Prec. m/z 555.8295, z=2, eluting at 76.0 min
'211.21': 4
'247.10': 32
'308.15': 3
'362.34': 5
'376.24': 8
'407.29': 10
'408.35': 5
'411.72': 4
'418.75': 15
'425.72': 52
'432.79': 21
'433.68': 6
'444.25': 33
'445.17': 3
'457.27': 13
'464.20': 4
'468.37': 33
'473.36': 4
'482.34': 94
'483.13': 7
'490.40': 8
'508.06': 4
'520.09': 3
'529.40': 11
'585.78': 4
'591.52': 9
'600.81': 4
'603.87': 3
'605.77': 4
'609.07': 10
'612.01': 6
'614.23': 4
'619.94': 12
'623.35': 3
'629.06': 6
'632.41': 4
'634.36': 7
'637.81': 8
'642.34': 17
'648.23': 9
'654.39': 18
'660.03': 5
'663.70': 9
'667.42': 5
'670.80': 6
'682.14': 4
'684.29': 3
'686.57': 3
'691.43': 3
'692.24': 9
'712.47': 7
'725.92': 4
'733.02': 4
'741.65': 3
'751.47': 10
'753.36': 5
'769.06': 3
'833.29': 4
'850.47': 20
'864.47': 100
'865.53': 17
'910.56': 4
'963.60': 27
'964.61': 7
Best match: ISSRLPPIVE
Probability: 0.98
Monoisotopic mass: 1109.6445 Da; Precursor error: -0.0 ppm; Share of listed intensity explained: 51%; Bond coverage: 6 of 9; Source protein: NAD-dependent malic enzyme (mae2, P40375); Position in protein: 40-49; Precursor neutral mass: 1109.644 Da; Stretches of unproven order: I1-S2, S3-R4, L5-P6
Annotation:
'211.21': 4 "?"
'247.10': 32 "y2"
'308.15': 3 "?"
'362.34': 5 "?"
'376.24': 8 "?"
'407.29': 10 "?"
'408.35': 5 "?"
'411.72': 4 "?"
'418.75': 15 "?"
'425.72': 52 "?"
'432.79': 21 "b8++"
'433.68': 6 "?"
'444.25': 33 "b4"
'445.17': 3 "b4 13C"
'457.27': 13 "y4"
'464.20': 4 "?"
'468.37': 33 "?"
'473.36': 4 "?"
'482.34': 94 "b9++"
'483.13': 7 "?"
'490.40': 8 "y9-H2O++"
'508.06': 4 "?"
'520.09': 3 "?"
'529.40': 11 "?"
'585.78': 4 "?"
'591.52': 9 "?"
'600.81': 4 "?"
'603.87': 3 "?"
'605.77': 4 "?"
'609.07': 10 "?"
'612.01': 6 "?"
'614.23': 4 "?"
'619.94': 12 "?"
'623.35': 3 "?"
'629.06': 6 "?"
'632.41': 4 "?"
'634.36': 7 "?"
'637.81': 8 "?"
'642.34': 17 "?"
'648.23': 9 "?"
'654.39': 18 "b6"
'660.03': 5 "?"
'663.70': 9 "?"
'667.42': 5 "y6"
'670.80': 6 "?"
'682.14': 4 "?"
'684.29': 3 "?"
'686.57': 3 "?"
'691.43': 3 "?"
'692.24': 9 "?"
'712.47': 7 "?"
'725.92': 4 "?"
'733.02': 4 "?"
'741.65': 3 "?"
'751.47': 10 "b7"
'753.36': 5 "?"
'769.06': 3 "?"
'833.29': 4 "?"
'850.47': 20 "?"
'864.47': 100 "b8"
'865.53': 17 "b8 13C"
'910.56': 4 "y8"
'963.60': 27 "b9"
'964.61': 7 "b9 13C"

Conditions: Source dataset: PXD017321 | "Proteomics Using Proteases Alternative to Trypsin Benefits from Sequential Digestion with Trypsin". The sample originates from Schizosaccharomyces pombe OY26. Conditions of this sample: strain: oy26; material: whole cell lysate; extract: in-gel digest with GluC. Protease: Glu-C. The measurements used LTQ Orbitrap Elite as the mass spectrometer and CID for fragmentation. Fragment tolerance: 0.5 m/z.